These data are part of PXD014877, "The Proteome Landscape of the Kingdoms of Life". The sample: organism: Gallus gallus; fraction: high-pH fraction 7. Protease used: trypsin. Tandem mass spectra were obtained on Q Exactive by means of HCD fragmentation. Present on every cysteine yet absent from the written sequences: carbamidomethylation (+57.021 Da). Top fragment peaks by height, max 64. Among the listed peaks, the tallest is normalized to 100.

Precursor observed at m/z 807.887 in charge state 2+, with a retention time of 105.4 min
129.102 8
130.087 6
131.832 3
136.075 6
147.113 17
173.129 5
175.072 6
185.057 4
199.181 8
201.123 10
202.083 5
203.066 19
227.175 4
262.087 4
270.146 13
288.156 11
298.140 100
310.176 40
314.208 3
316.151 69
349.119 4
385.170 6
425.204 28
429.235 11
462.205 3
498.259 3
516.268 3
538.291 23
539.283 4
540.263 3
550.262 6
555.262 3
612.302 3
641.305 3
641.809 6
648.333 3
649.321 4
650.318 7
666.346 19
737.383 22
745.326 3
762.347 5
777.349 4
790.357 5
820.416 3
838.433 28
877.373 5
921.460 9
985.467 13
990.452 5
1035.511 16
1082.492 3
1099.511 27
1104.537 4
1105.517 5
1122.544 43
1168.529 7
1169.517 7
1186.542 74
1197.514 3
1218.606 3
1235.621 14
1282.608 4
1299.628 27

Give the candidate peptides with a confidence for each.
DSILSNM[Oxidation]TAQLDYK
Probability: 99%
Next best: none

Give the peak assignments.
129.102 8 y1-H2O
130.087 6 y1-NH3
131.832 3 unknown
136.075 6 Y immonium
147.113 17 y1
173.129 5 internal-SI-CO
175.072 6 a2
185.057 4 b2-H2O
199.181 8 internal-IL-CO
201.123 10 internal-SI
202.083 5 internal-SN
203.066 19 b2
227.175 4 internal-IL
262.087 4 internal-NM[Oxidation]
270.146 13 unknown
288.156 11 a3
298.140 100 b3-H2O
310.176 40 y2
314.208 3 internal-SIL
316.151 69 b3
349.119 4 internal-SNM[Oxidation]
385.170 6 unknown
425.204 28 y3
429.235 11 b4
462.205 3 internal-LSNM[Oxidation]
498.259 3 b5-H2O
516.268 3 b5
538.291 23 y4
539.283 4 unknown
540.263 3 unknown
550.262 6 y9^2
555.262 3 unknown
612.302 3 b6-H2O
641.305 3 y11-H2O^2
641.809 6 y11-NH3^2
648.333 3 y5-H2O
649.321 4 y5-NH3
650.318 7 y11^2
666.346 19 y5
737.383 22 y6
745.326 3 unknown
762.347 5 unknown
777.349 4 b7
790.357 5 unknown
820.416 3 y7-H2O
838.433 28 y7
877.373 5 unknown
921.460 9 unknown
985.467 13 y8
990.452 5 unknown
1035.511 16 y9-CH4SO
1082.492 3 y9-NH3
1099.511 27 y9
1104.537 4 unknown
1105.517 5 unknown
1122.544 43 y10-CH4SO
1168.529 7 y10-H2O
1169.517 7 y10-NH3
1186.542 74 y10
1197.514 3 unknown
1218.606 3 unknown
1235.621 14 y11-CH4SO
1282.608 4 y11-NH3
1299.628 27 y11

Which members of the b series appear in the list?
b2, b3, b4, b5 and b7.

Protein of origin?
Trifunctional enzyme subunit alpha, mitochondrial (HADHA, A0A8V0YB61, Gallus gallus), residues 456 to 469; the same sequence is also encoded elsewhere (other genes: 1).

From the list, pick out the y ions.
y1, y2, y3, y4, y5, y6, y7, y8, y9, y10 and y11.

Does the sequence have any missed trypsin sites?
Zero missed sites.